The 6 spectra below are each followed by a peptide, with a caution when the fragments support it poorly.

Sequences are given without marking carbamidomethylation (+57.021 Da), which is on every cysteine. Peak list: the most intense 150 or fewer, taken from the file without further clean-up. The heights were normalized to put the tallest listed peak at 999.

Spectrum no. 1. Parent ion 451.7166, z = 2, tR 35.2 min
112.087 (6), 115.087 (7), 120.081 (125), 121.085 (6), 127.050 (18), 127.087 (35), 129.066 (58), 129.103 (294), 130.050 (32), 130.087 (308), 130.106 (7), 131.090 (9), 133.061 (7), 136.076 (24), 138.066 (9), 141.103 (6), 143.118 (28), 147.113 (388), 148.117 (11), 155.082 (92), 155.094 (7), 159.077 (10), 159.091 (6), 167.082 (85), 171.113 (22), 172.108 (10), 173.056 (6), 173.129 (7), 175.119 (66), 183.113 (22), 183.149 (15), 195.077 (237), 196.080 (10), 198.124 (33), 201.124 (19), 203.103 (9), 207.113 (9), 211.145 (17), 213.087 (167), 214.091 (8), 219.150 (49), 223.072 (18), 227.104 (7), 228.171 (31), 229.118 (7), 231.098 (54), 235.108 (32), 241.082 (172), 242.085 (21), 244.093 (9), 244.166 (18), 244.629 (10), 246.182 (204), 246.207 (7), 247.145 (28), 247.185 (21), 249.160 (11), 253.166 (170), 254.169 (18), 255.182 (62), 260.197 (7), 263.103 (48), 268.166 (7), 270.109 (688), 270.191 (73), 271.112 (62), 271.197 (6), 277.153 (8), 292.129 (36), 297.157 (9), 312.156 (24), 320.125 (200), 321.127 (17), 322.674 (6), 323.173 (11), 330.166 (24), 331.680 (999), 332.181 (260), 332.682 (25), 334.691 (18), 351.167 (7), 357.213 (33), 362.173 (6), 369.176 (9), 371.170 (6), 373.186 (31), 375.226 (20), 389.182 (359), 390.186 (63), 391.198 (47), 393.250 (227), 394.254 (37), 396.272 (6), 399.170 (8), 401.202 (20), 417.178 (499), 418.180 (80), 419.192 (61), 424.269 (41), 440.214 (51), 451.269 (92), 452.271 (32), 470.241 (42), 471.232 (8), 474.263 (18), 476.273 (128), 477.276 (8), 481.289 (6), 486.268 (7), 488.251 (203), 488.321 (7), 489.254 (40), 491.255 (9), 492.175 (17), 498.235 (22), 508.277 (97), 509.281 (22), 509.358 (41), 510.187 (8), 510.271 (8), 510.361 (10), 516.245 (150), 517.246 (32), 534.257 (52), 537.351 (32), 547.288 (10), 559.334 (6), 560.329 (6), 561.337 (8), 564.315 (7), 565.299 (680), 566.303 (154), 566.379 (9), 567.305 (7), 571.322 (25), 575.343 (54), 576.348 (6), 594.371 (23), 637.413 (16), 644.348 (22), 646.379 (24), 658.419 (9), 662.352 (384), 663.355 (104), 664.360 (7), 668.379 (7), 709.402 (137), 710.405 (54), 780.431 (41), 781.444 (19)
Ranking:
1. (pyro)-QEPGDFVK - firm
Calculated mass: 901.4181 Da | Organism: Homo sapiens | Residues the ladder does not order: Q1-E2
Fragment ions:
imm. F: 120.08
imm. F M+1: 121.09
int PG-CO: 127.09
y1-H2O: 129.10
y1-NH3: 130.09
y1-H2O M+1: 130.11
y1-NH3 M+1: 131.09
y1: 147.11
y1 M+1: 148.12
int PG: 155.08
int GD: 173.06
a2: 213.09
a2 M+1: 214.09
int FV-CO: 219.15
b2-H2O: 223.07
int EP: 227.10
y2-H2O: 228.17
int DF-CO: 235.11
b2: 241.08
b2 M+1: 242.09
y2: 246.18
int FV: 247.15
y2 M+1: 247.19
int DF: 263.10
int PGD: 270.11
int PGD M+1: 271.11
b3-H2O: 320.13
b3-H2O M+1: 321.13
y6-H2O 2+: 322.67
y6 2+: 331.68
y6 2+ M+1: 332.18
y6 2+ M+2: 332.68
int DFV: 362.17
y3: 393.25
y3 M+1: 394.25
int PGDF: 417.18
int PGDF M+1: 418.18
int GDFV: 419.19
y4-NH3: 491.26
b5-H2O: 492.18
y4: 508.28
y4 M+1: 509.28
b5: 510.19
int PGDFV: 516.25
int PGDFV M+1: 517.25
y5-H2O: 547.29
y5: 565.30
y5 M+1: 566.30
y5 M+2: 567.31
y6: 662.35
y6 M+1: 663.36
y6 M+2: 664.36
Probably co-isolated: LRPGLGDAVTEVK [z=3] - b2 270.19, y3 375.23, b4 424.27, y4 476.27, b5 537.35, y5 575.34, b6 594.37, y6 646.38, b7 709.40

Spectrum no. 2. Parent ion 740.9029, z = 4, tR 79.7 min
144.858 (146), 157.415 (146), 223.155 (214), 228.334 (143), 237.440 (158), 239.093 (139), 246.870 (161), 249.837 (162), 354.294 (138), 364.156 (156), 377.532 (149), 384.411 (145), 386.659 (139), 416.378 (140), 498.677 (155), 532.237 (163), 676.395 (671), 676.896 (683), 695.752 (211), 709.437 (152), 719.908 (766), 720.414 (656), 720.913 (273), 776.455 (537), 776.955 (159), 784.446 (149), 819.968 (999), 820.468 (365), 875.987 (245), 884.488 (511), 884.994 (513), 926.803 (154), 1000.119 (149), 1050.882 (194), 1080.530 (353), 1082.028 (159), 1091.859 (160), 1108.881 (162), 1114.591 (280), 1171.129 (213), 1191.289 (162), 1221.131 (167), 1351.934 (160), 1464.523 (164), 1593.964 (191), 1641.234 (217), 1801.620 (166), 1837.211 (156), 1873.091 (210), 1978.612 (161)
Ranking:
1. LQELHLSSN(deam)GLESLSPEFLRPVPQLR - fair
2. LQ(deam)ELHLSSNGLESLSPEFLRPVPQLR - speculative
The peaks do not settle the modification site.
Organism: Homo sapiens
Fragment ions, assuming the first:
y11 2+: 676.40
y11 2+ M+1: 676.90
y6: 709.44
y12 2+: 719.91
y12 2+ M+1: 720.41
y12 2+ M+2: 720.91
y13 2+: 776.46
y13 2+ M+1: 776.96
y14 2+: 819.97
y14 2+ M+1: 820.47
y15-NH3 2+: 875.99
y15 2+: 884.49
y15 2+ M+1: 884.99
b10: 1080.53

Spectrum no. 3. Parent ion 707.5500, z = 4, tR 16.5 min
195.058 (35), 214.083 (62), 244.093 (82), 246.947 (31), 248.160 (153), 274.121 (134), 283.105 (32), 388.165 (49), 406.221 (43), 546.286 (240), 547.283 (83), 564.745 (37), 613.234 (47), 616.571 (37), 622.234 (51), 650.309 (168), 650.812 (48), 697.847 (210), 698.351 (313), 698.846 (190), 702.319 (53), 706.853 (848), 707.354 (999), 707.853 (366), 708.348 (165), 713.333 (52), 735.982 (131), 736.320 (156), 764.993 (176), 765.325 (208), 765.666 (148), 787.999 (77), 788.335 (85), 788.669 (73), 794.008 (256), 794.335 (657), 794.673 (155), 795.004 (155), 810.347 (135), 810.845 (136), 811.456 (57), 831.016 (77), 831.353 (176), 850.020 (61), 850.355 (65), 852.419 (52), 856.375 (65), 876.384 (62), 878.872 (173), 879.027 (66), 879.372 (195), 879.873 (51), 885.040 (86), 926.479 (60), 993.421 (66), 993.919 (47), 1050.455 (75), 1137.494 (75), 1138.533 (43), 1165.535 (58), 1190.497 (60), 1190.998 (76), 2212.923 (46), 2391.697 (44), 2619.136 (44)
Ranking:
1. SSSGQSSGYTQHGSGSGHSSSYEQHGSR as its M+1 isotope - good
Calculated mass: 2825.1622 Da | Organism: Homo sapiens | Residues the ladder does not order: S1-Q5, G8-Y9, T10-Q11, G13-H18, E23-R28
Fragment ions:
b3-H2O: 244.09
y6: 713.33
y21 3+: 735.98
y21 3+ M+1: 736.32
y22 3+: 764.99
y22 3+ M+1: 765.33
y22 3+ M+2: 765.67
y23 3+: 794.01
y23 3+ M+1: 794.34
y23 3+ M+2: 794.67
y23 3+ M+3: 795.00
y16 2+: 810.35
y16 2+ M+1: 810.85
y7: 876.38
y17 2+: 878.87
y17 2+ M+1: 879.37
y17 2+ M+2: 879.87
y19 2+: 993.42
y19 2+ M+1: 993.92
y9: 1050.46
y10: 1137.49
y23 2+: 1190.50
y23 2+ M+1: 1191.00

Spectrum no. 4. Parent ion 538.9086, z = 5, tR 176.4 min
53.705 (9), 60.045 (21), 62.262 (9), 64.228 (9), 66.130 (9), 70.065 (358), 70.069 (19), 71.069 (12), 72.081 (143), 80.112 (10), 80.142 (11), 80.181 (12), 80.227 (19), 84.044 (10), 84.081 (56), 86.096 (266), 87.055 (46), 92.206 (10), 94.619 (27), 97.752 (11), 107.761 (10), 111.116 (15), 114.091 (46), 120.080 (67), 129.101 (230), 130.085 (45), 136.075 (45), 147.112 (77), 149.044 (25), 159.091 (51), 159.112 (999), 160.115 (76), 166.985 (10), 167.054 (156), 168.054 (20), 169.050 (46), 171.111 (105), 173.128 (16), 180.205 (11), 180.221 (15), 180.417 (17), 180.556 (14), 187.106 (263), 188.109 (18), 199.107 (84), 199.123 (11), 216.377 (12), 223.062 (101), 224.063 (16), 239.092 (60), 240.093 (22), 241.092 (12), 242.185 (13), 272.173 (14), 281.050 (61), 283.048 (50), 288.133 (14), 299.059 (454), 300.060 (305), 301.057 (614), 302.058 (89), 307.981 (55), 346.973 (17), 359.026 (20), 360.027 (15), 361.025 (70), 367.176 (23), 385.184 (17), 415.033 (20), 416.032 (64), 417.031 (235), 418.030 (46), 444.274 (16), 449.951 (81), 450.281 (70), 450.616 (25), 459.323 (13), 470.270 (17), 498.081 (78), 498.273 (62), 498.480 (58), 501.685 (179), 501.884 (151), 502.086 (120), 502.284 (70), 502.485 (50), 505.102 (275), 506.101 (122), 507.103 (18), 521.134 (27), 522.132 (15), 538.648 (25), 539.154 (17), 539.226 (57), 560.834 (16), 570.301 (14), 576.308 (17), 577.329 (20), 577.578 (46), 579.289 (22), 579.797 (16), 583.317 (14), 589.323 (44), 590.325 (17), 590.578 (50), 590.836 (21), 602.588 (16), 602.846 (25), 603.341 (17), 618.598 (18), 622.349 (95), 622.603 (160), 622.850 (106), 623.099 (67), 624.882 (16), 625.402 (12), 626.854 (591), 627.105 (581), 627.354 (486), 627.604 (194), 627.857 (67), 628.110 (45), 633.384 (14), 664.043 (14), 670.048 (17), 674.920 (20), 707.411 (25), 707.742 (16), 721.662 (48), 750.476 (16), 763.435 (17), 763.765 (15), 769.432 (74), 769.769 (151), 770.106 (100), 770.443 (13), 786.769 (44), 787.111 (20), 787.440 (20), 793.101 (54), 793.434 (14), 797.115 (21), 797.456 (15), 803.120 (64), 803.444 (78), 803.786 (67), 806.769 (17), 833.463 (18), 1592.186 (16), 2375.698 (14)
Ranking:
1. SVPTWLKLTSDDVKEQIYKLAKK - firm
Calculated mass: 2689.5055 Da | Organism: Homo sapiens | Residues the ladder does not order: S1-V2, L6-L8, T9-D12, E15-I17, Y18-K19, L20-K22
Fragment ions:
a1: 60.05
imm. P: 70.07
imm. P M+1: 71.07
imm. V: 72.08
imm. E-H2O: 84.04
imm. K-NH3: 84.08
imm. L/I: 86.10
y1-H2O: 129.10
y1-NH3: 130.09
imm. Y: 136.08
y1: 147.11
imm. W: 159.09
a2: 159.11
a2 M+1: 160.12
b2: 187.11
b2 M+1: 188.11
int PTW-H2O: 367.18
int PTW: 385.18
y11 3+: 449.95
y11 3+ M+1: 450.28
y11 3+ M+2: 450.62
y4: 459.32
y21 5+: 501.69
y21 5+ M+1: 501.88
y21 5+ M+2: 502.09
y21 5+ M+3: 502.28
y9 2+: 560.83
y15 3+: 589.32
y10 2+: 624.88
y18 3+: 707.41
y18 3+ M+1: 707.74
y6: 750.48
y19 3+: 769.43
y19 3+ M+1: 769.77
y19 3+ M+2: 770.11
y19 3+ M+3: 770.44
y20 3+: 803.12

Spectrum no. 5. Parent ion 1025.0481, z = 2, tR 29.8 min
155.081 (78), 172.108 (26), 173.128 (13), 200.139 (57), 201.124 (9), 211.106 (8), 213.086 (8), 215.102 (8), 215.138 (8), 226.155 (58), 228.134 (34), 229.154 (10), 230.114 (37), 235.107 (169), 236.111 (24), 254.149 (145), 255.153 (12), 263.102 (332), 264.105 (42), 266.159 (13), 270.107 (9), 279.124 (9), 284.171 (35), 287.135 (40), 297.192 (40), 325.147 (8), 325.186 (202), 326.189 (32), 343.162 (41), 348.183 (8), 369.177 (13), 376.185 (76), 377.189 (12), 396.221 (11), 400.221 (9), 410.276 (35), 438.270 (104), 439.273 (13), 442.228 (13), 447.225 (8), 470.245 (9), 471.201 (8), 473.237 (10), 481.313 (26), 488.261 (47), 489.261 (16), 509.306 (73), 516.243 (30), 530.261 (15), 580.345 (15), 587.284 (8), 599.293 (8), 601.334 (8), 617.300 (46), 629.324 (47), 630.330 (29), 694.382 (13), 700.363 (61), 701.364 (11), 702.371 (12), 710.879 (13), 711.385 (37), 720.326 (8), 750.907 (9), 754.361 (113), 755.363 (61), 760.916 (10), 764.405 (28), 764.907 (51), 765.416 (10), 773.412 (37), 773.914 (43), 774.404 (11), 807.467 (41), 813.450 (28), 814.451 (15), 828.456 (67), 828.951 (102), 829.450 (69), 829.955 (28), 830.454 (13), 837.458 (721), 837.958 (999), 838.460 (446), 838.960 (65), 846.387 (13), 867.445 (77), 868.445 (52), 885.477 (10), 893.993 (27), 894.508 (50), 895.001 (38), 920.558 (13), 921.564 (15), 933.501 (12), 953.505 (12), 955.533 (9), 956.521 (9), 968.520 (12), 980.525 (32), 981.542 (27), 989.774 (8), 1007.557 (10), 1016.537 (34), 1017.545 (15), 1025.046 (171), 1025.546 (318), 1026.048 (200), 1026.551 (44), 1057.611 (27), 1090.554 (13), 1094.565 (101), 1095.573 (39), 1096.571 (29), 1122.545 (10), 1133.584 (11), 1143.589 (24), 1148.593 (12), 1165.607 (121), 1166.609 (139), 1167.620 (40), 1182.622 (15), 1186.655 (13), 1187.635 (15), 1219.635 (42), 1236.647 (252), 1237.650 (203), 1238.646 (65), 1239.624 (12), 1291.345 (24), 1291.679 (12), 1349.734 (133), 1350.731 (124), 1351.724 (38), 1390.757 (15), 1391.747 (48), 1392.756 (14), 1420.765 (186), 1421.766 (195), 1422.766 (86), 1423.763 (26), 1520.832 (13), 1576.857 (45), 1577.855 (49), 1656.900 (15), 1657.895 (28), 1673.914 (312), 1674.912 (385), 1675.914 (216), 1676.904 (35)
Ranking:
1. DFIPGVAIAANIIHEGFHK - firm
Calculated mass: 2048.0843 Da | Organism: Homo sapiens | Residues the ladder does not order: D1-F2, G16-F17, H18-K19
Fragment ions:
int PG: 155.08
int NI-CO: 200.14
int NI: 228.13
a2: 235.11
a2 M+1: 236.11
int PGV: 254.15
int PGV M+1: 255.15
b2: 263.10
b2 M+1: 264.11
y2-H2O: 266.16
y2: 284.17
int PGVA: 325.19
int PGVA M+1: 326.19
b3: 376.19
b3 M+1: 377.19
int PGVAI: 438.27
int PGVAI M+1: 439.27
b4: 473.24
y4: 488.26
y4 M+1: 489.26
int PGVAIA: 509.31
b5: 530.26
y5-H2O: 599.29
a6: 601.33
y5: 617.30
b6: 629.32
b6 M+1: 630.33
b7: 700.36
b7 M+1: 701.36
y13-NH3 2+: 702.37
y13 2+: 710.88
y6: 754.36
y6 M+1: 755.36
b8: 813.45
b8 M+1: 814.45
y16-H2O 2+: 828.46
y16-NH3 2+: 828.95
y16-NH3 2+ M+1: 829.45
y16-NH3 2+ M+2: 829.96
y16-NH3 2+ M+3: 830.45
y16 2+: 837.46
y16 2+ M+1: 837.96
y16 2+ M+2: 838.46
y16 2+ M+3: 838.96
y7: 867.45
y7 M+1: 868.45
y17-NH3 2+: 885.48
y17 2+: 893.99
b10: 955.53
y8: 980.53
precursor-NH3 2+: 1016.54
precursor 2+: 1025.05
precursor 2+ M+1: 1025.55
precursor 2+ M+2: 1026.05
precursor 2+ M+3: 1026.55
y9: 1094.57
y9 M+1: 1095.57
y9 M+2: 1096.57
y10-NH3: 1148.59
y10: 1165.61
y10 M+1: 1166.61
y10 M+2: 1167.62
y11-NH3: 1219.64
y11: 1236.65
y11 M+1: 1237.65
y11 M+2: 1238.65
y12: 1349.73
y12 M+1: 1350.73
y12 M+2: 1351.72
y13: 1420.77
y13 M+1: 1421.77
y13 M+2: 1422.77
y13 M+3: 1423.76
y15: 1576.86
y15 M+1: 1577.86
y16-NH3: 1656.90
y16-NH3 M+1: 1657.90
y16: 1673.91
y16 M+1: 1674.91
y16 M+2: 1675.91
y16 M+3: 1676.90

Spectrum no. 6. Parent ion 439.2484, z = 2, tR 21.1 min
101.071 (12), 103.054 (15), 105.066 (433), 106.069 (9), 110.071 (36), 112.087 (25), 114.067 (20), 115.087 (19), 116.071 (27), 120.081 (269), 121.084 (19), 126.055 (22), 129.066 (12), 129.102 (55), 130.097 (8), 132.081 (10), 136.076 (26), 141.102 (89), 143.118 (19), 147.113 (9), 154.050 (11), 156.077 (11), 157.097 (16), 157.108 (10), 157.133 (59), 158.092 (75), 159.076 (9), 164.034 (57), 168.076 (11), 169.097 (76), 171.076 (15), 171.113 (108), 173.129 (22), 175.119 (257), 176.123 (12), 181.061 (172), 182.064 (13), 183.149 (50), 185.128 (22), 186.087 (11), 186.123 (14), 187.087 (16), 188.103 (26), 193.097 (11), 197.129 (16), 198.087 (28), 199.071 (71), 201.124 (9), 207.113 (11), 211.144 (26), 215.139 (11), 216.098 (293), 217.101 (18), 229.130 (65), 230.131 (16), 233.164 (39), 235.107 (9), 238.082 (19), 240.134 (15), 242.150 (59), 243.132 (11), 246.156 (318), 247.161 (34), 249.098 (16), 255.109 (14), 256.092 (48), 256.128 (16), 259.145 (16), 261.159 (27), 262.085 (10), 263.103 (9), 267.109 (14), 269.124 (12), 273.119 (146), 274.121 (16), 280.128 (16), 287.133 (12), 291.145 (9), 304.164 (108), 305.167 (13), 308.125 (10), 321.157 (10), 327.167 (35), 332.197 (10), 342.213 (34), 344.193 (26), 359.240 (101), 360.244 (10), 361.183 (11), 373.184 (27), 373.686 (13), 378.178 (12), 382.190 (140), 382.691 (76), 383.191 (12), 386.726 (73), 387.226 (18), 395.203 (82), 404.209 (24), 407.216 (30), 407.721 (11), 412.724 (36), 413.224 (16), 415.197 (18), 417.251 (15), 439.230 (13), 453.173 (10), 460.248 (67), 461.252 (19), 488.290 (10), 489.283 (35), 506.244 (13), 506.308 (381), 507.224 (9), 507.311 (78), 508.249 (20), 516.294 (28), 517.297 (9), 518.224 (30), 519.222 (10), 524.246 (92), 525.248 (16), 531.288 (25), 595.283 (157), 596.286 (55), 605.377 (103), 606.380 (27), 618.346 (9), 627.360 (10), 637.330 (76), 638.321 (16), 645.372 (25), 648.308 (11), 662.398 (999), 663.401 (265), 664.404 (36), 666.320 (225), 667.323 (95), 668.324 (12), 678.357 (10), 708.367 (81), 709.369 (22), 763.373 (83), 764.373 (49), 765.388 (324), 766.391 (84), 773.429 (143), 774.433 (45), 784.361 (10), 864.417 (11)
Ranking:
1. SQGVFLAR - firm
Calculated mass: 876.4818 Da | Organism: Homo sapiens | Residues the ladder does not order: S1-Q2
Fragment ions:
imm. Q: 101.07
imm. R-NH3: 112.09
imm. F: 120.08
imm. F M+1: 121.08
int GV-CO: 129.10
int GV: 157.10
y1-H2O: 157.11
int LA-CO: 157.13
y1-NH3: 158.09
y1: 175.12
y1 M+1: 176.12
int LA: 185.13
int QG: 186.09
a2: 188.10
b2-H2O: 198.09
b2-NH3: 199.07
b2: 216.10
b2 M+1: 217.10
y2-NH3: 229.13
y2-NH3 M+1: 230.13
int FL-CO: 233.16
y2: 246.16
y2 M+1: 247.16
b3-H2O: 255.11
b3-NH3: 256.09
int FL: 261.16
b3: 273.12
b3 M+1: 274.12
int GVF: 304.16
int GVF M+1: 305.17
int FLA: 332.20
y3-NH3: 342.21
y3: 359.24
y3 M+1: 360.24
int GVFL: 417.25
y4-NH3: 489.28
y4: 506.31
y4 M+1: 507.31
y5: 605.38
y5 M+1: 606.38
y6-NH3: 645.37
y6: 662.40
y6 M+1: 663.40
y6 M+2: 664.40
y7-NH3: 773.43
y7-NH3 M+1: 774.43

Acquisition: The sample under study is from Homo sapiens. The peptides come from proteins digested with trypsin. Fragmentation: HCD.